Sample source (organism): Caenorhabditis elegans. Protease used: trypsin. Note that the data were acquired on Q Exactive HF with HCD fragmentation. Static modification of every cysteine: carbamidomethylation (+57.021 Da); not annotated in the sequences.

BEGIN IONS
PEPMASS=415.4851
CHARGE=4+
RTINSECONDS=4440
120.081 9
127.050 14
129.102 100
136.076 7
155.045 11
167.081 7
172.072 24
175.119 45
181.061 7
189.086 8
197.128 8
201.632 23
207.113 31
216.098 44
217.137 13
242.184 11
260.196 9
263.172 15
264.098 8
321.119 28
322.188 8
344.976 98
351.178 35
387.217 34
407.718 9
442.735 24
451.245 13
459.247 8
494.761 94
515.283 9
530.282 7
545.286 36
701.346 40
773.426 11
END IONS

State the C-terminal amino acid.
Arginine, R.

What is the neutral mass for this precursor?
(m/z − 1.00728) × 4 = 1657.911 Da.

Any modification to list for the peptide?
No modifications to list.

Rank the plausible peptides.
LKSQLTSQLEEARR
Assignment confidence: 99%

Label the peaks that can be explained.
[(175.119, "y1+ +R"), (201.632, "y3++ +AR"), (773.426, "y6+ +LEE"), (387.217, "y6++"), (451.245, "y7++ +Q"), (494.761, "y8++ +S"), (545.286, "y9++ +T"), (242.184, "b2+ +LK"), (442.735, "y7-NH3++")]

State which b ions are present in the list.
b2.

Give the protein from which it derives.
Myosin-4 (unc-54, P02566), residues 1313 to 1326.

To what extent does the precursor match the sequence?
Theory gives m/z 415.4851; the error is then +0.1 ppm.

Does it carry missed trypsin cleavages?
Total missed: 2 (after K2 and R13).